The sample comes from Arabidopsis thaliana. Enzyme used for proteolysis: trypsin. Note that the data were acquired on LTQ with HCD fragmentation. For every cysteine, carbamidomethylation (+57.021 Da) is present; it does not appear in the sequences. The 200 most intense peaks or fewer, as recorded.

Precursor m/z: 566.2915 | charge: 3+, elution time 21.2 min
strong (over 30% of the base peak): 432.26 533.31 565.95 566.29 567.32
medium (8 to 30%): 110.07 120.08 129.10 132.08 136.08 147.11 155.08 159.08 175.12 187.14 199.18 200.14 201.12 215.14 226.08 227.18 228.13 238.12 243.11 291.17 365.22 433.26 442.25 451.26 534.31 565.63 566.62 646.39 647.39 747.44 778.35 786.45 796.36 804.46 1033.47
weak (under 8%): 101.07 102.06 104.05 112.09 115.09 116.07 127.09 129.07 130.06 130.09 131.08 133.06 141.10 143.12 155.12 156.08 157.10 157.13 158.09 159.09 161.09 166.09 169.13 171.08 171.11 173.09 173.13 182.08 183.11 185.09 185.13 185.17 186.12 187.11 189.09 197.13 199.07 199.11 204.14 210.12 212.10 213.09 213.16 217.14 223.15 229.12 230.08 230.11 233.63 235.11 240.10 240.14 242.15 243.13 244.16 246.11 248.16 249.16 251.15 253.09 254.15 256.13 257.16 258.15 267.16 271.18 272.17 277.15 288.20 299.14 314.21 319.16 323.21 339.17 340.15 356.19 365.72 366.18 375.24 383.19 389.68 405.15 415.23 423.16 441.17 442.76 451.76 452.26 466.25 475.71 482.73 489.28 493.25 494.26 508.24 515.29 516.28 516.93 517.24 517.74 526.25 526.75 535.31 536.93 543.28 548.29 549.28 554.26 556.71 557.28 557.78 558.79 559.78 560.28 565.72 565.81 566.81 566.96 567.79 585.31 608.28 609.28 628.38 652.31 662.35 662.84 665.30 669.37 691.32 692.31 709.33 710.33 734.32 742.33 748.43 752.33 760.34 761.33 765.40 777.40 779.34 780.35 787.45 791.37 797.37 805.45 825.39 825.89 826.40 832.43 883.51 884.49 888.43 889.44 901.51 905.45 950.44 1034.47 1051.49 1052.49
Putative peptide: NQIHDTSPGTLTGSIR, probability 0.99
Modified residues: none; Chemical formula: C70H117N23O26; Calculated monoisotopic mass: 1695.8540 Da; Error: -0.8 ppm; Backbone bonds with an ion: 14 of 15
Labelled peaks: {"175.12": "y1", "288.20": "y2", "375.24": "y3", "432.26": "y4", "533.31": "y5", "267.16": "y5 2+", "646.39": "y6", "747.44": "y7", "804.46": "y8", "901.51": "y9", "451.26": "y9 2+", "243.11": "b2", "356.19": "b3", "493.25": "b4", "608.28": "b5", "709.33": "b6", "796.36": "b7", "950.44": "b9", "1051.49": "b10", "526.25": "b10 2+", "158.09": "y1-NH3", "271.18": "y2-NH3", "415.23": "y4-NH3", "515.29": "y5-H2O", "516.28": "y5-NH3", "258.15": "y5-H2O 2+", "628.38": "y6-H2O", "365.22": "y7-H2O 2+", "786.45": "y8-H2O", "883.51": "y9-H2O", "884.49": "y9-NH3", "442.25": "y9-H2O 2+", "226.08": "b2-NH3", "339.17": "b3-NH3", "691.32": "b6-H2O", "778.35": "b7-H2O", "389.68": "b7-H2O 2+", "1033.47": "b10-H2O", "517.24": "b10-H2O 2+", "566.29": "parent 3+", "127.09": "int PG-CO", "131.08": "int GT-CO", "155.08": "int PG", "157.10": "int SP-CO", "159.08": "int GT", "161.09": "int TS-CO", "171.08": "int TS-H2O", "173.13": "int SI-CO", "183.11": "int SI-H2O", "185.09": "int SP", "187.14": "int TL-CO", "189.09": "int TS", "197.13": "int TL-H2O", "201.12": "int SI", "215.14": "int TL", "223.15": "int IH-CO", "238.12": "int PGT-H2O", "242.15": "int QI", "246.11": "int TGS", "251.15": "int IH", "253.09": "int HD", "256.13": "int PGT", "366.18": "int IHD", "441.17": "int HDTS", "101.07": "immonium Q", "110.07": "immonium H", "112.09": "immonium R-NH3", "365.72": "y7-H2O 2+ isotope", "433.26": "y4 isotope", "442.76": "y9-H2O 2+ isotope", "451.76": "y9 2+ isotope", "452.26": "y9 2+ 2nd isotope", "494.26": "b4 isotope", "517.74": "b10-H2O 2+ isotope", "526.75": "b10 2+ isotope", "534.31": "y5 isotope", "566.62": "parent 3+ isotope", "566.96": "parent 3+ 2nd isotope", "609.28": "b5 isotope", "647.39": "y6 isotope", "710.33": "b6 isotope", "779.34": "b7-H2O isotope", "780.35": "b7-H2O 2nd isotope", "787.45": "y8-H2O isotope", "797.37": "b7 isotope", "1034.47": "b10-H2O isotope", "1052.49": "b10 isotope"}